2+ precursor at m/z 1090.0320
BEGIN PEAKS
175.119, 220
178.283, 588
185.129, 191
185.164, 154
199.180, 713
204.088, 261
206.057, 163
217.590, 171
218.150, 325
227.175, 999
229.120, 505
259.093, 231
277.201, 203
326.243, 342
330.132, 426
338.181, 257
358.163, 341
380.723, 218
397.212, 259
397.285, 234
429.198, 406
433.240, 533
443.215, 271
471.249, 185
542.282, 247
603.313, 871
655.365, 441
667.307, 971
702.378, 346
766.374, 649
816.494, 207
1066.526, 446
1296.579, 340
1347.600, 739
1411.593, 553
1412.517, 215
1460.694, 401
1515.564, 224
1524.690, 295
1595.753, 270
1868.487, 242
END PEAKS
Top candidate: LLVEEAIN[Deamidated]DDNSVVSM[Oxidation]SQAK - 0.98
PTMs: deamidation on N8 and oxidation on M16
Elemental formula: C90H151N23O37S
Calculated mass: 2178.0362 Da
Precursor error: +6.1 ppm
Intensity explained: 72%
Backbone bonds with an ion: 10 of 19
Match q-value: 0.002
Order not fixed by the main ion series: E4-A6, N11-V13, S15-M16, S17-Q18, A19-K20
Peak annotations: 227.175 b2, 667.307 y6, 603.313 y6-CH4SO, 1347.600 y13-CH4SO, 199.180 a2, 766.374 y7, 1411.593 y13, 433.240 y4, 229.120 VE internal, 1066.526 y10, 655.365 b6, 330.132 EEA internal, 429.198 VEEA internal, 1460.694 y14-CH4SO, 702.378 y7-CH4SO, 326.243 b3, 358.163 VEE internal, 1296.579 y12, 218.150 y2, 1524.690 y14, 443.215 EEAI internal, 259.093 EE internal, 185.129 AI internal

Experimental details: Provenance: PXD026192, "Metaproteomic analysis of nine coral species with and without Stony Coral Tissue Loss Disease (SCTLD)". Sample conditions: organism: Pseudodiploria clivosa; material: coral nubbin (tissue with skeleton). For digestion, trypsin was used. These spectra were measured on Orbitrap Fusion Lumos.